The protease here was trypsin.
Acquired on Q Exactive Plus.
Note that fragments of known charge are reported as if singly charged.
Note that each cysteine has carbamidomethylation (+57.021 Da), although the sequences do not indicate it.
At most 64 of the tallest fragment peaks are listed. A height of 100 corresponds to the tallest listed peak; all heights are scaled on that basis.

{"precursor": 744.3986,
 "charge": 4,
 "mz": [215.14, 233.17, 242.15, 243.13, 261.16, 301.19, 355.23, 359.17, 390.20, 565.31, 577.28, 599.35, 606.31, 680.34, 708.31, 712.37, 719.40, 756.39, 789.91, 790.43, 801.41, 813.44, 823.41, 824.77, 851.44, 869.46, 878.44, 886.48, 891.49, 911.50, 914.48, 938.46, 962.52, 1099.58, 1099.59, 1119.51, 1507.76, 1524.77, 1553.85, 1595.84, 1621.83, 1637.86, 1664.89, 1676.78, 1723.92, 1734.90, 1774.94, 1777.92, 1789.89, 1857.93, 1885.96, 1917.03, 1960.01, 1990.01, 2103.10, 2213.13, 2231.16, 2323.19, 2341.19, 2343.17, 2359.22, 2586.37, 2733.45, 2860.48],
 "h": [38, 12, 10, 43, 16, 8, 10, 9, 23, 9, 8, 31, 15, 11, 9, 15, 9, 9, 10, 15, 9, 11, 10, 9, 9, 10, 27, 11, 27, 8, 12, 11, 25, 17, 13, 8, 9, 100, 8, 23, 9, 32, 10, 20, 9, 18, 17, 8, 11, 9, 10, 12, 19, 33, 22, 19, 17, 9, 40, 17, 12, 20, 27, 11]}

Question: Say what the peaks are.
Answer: 215.14 [a2] | 233.17 [internal FL-CO] | 242.15 [internal IQ] | 243.13 [b2] | 261.16 [internal FL] | 355.23 [internal LIQ] | 390.20 [b3] | 606.31 [y4] | 719.40 [y5] | 790.43 [y6] | 824.77 [y21(3+)] | 891.49 [y7] | 911.50 [y23(3+)] | 962.52 [y8] | 1099.58 [y9] | 1507.76 [y13-NH3] | 1524.77 [y13] | 1637.86 [y14] | 1774.94 [y15] | 1885.96 [y16-NH3] | 1990.01 [y17] | 2103.10 [y18] | 2213.13 [y19-H2O] | 2231.16 [y19] | 2341.19 [y20-H2O] | 2359.22 [y20]

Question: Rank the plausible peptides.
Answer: IEFLIQQLSQHLPVNDHATALHFFR (high, 99%)